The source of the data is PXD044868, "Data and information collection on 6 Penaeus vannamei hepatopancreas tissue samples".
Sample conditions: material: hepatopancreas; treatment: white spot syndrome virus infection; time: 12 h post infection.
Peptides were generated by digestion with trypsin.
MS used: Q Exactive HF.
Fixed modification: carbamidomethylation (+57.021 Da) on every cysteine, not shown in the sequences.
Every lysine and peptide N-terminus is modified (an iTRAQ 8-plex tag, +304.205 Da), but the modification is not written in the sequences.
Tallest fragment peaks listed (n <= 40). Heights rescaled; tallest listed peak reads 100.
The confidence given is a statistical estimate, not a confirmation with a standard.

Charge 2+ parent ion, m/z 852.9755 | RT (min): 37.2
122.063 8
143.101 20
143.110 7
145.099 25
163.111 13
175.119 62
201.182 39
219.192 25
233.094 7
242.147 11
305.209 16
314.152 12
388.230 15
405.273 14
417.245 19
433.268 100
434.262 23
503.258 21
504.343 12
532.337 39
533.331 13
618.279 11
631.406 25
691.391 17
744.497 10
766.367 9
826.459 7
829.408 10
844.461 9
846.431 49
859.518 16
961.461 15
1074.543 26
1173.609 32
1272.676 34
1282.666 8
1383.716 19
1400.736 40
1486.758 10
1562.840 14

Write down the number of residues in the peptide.
Residue count: 12.

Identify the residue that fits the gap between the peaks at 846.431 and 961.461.
Difference 115.030, in line with aspartate (D) (residue mass 115.027).

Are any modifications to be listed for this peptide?
No, none.

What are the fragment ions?
175.119 is y1 | 417.245 is y3 | 846.431 is y7 | 961.461 is y8 | 1074.543 is y9 | 1173.609 is y10 | 1272.676 is y11 | 433.268 is b1 | 532.337 is b2 | 631.406 is b3 | 744.497 is b4 | 859.518 is b5 | 829.408 is y7-NH3 | 405.273 is a1 | 504.343 is a2 | 844.461 is precursor-NH3^2

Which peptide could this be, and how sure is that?
QVVLDQTAEIER
Confidence in the match: almost certain

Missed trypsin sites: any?
None were missed.

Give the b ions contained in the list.
b1, b2, b3, b4 and b5.

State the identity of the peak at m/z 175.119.
That peak, m/z 175.119, is y1: the last residue (R), charge 1+.